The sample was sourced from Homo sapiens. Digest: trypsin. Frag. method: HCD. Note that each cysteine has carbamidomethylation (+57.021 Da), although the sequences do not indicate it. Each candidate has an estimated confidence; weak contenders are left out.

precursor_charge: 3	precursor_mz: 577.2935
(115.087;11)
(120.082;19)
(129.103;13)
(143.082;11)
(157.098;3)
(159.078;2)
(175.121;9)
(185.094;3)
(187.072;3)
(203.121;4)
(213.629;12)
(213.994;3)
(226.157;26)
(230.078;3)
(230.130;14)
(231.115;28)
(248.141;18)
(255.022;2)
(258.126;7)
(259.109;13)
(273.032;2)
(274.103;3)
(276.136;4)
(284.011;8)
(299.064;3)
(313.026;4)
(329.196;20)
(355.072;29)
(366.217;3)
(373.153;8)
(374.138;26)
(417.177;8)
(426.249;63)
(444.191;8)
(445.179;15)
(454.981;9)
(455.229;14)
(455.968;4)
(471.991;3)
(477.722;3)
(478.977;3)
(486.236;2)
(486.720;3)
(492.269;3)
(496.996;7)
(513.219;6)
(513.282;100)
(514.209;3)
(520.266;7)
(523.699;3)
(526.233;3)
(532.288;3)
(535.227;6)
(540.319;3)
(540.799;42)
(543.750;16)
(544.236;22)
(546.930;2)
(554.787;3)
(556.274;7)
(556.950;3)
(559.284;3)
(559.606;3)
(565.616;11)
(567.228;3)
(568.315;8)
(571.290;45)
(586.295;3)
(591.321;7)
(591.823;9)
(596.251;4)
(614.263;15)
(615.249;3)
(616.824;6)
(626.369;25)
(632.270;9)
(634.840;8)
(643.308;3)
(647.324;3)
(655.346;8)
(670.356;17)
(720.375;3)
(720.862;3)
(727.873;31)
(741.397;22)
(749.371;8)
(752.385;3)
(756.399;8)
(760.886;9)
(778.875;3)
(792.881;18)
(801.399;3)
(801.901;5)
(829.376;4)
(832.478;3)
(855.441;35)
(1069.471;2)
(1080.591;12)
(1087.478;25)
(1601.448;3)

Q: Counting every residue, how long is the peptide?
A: Residues: 16.

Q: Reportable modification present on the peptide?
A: None to report.

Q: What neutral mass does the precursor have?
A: That works out to 1728.859 Da: (m/z − 1.00728) × 3.

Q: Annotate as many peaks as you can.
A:
- 120.082: imm(F)
- 157.098: int. SP-28
- 159.078: int. AS
- 175.121: y1
- 185.094: int. SP
- 187.072: int. DA
- 213.629: y4(2+)
- 226.157: int. PK
- 230.078: int. ND
- 248.141: a2
- 258.126: b2-18
- 259.109: b2-17
- 276.136: b2
- 329.196: y3
- 373.153: b3-18
- 374.138: b3-17
- 426.249: y4
- 444.191: b4-18
- 445.179: b4-17
- 455.229: int. PKND
- 486.236: b9-18(2+)
- 492.269: y9(2+)
- 513.282: y5
- 532.288: y10-17(2+)
- 540.799: y10(2+)
- 543.750: b10-18(2+)
- 568.315: int. PKNDI
- 571.290: p-18(3+)
- 591.321: y11(2+)
- 591.823: y11(2+) 13C
- 626.369: y6
- 632.270: b6-18
- 634.840: y12(2+)
- 655.346: int. PKNDIS
- 670.356: y13(2+)
- 727.873: y14(2+)
- 741.397: y7
- 801.399: y15(2+)
- 801.901: y15(2+) 13C
- 855.441: y8
- 1080.591: y10
- 1087.478: b10-17

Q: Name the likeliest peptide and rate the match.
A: QFDASTPKNDISPPGR - 99%

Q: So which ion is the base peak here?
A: The annotation at m/z 513.282 is y5, which stands for the last 5 residues (SPPGR), charge 1+.

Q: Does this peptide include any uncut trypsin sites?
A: Missed cleavage count: 1; located after K8.

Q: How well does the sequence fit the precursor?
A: From the calculated m/z, 577.2883, an error of +9.0 ppm follows.